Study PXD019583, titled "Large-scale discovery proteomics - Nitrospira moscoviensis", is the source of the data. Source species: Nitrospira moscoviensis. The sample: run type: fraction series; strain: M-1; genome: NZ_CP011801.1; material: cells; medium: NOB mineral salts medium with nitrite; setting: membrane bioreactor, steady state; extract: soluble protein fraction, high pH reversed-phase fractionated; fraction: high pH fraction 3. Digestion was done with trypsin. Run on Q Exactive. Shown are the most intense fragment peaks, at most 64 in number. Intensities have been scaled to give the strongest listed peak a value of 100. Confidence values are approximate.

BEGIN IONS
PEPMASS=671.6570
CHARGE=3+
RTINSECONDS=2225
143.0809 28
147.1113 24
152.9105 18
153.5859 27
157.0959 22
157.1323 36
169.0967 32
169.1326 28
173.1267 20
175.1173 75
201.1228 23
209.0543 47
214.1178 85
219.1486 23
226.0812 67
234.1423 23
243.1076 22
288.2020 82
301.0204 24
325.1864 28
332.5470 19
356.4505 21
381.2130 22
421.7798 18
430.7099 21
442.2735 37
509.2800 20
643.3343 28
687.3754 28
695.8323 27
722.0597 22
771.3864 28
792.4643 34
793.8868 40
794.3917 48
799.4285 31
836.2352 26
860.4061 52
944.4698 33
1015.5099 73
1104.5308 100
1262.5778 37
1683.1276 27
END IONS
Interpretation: NQPSPVGASAPFPSKDREE, fairly high, 90%
Modified residues: none; Chemical formula: C86H133N25O31; Calculated monoisotopic mass: 2011.9599 Da; From protein: Epoxyqueuosine reductase (queG, A0A0K2G919); Neutral mass: 2011.949 Da; Residues whose order the peaks leave open: N1-Q2, P3-S4, P5-V6, G7-A8, S9-A10, P11-F12, P13-E19
Interpreted peaks: 860.4061: y7+, 430.7099: y7++, 1104.5308: y9+ +PF, 1262.5778: y11+ +SA, 695.8323: y13++ +GA, 793.8868: y15++ +PV, 243.1076: b2+ +NQ, 226.0812: b2-NH3+, 325.1864: int(PVGA), 381.2130: int(PSPV), 794.3917: y15++ isotope